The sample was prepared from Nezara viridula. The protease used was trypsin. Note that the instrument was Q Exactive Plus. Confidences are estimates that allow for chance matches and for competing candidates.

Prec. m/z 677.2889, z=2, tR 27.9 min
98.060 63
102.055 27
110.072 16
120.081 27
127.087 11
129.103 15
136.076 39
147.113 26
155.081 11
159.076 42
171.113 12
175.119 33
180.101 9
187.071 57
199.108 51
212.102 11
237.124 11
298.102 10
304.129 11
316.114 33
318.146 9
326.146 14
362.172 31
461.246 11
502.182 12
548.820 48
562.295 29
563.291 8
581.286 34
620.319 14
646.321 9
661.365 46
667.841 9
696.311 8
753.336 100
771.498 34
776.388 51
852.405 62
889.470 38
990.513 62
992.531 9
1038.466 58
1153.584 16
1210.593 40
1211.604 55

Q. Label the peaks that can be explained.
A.
753.336 → y(6)
852.405 → y(7)
1038.466 → y(9)
187.071 → b(2)
159.076 → a(2)
581.286 → y(4)
316.114 → b(3)
175.119 → y(1)
120.081 → imm. F
102.055 → imm. E
502.182 → b(5)
298.102 → b(3)-H2O
696.311 → y(5)

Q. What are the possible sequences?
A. DAEGEVGDQFMR
P(correct): 0.99